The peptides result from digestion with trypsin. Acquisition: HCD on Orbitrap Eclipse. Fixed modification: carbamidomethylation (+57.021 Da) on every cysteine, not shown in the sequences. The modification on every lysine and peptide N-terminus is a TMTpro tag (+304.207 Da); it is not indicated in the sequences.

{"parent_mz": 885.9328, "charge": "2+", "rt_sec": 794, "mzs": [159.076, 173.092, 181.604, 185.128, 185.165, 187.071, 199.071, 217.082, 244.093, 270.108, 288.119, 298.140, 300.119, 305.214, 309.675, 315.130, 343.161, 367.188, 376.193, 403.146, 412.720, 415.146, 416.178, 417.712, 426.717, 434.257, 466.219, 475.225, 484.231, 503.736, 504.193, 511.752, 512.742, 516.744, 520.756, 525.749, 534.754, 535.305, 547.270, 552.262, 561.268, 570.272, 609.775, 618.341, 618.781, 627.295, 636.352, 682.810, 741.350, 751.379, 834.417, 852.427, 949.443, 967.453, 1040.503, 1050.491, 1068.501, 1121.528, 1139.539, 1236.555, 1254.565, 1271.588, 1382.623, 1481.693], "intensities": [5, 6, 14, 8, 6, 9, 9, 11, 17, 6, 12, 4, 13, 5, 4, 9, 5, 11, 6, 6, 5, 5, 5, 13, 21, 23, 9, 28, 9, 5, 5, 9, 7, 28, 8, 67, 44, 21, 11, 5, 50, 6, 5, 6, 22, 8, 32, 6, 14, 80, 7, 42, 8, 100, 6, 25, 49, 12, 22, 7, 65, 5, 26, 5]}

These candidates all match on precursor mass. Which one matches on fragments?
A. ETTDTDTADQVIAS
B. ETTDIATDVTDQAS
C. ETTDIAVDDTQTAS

It is A, ETTDTDTADQVIAS. Matched b and y ions per candidate: 12 for A, 5 for B and 5 for C.

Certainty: confident, 99%
Fragment annotation: 1236.555 is y12, 434.257 is b1, 535.305 is b2, 636.352 is b3, 751.379 is b4, 852.427 is b5, 967.453 is b6, 1068.501 is b7, 1139.539 is b8, 1254.565 is b9, 1382.623 is b10, 1481.693 is b11, 159.076 is y2-H2O, 618.341 is b3-H2O, 834.417 is b5-H2O, 949.443 is b6-H2O, 1050.491 is b7-H2O, 1121.528 is b8-H2O, 1040.503 is a7, 173.092 is int(TA), 185.128 is int(IA), 187.071 is int(AD), 199.071 is int(TD-H2O), 217.082 is int(TD), 244.093 is int(DQ), 270.108 is int(DTA-H2O), 288.119 is int(DTA), 315.130 is int(ADQ), 343.161 is int(DQV), 403.146 is int(DTAD), 416.178 is int(TADQ), 305.214 is tag ion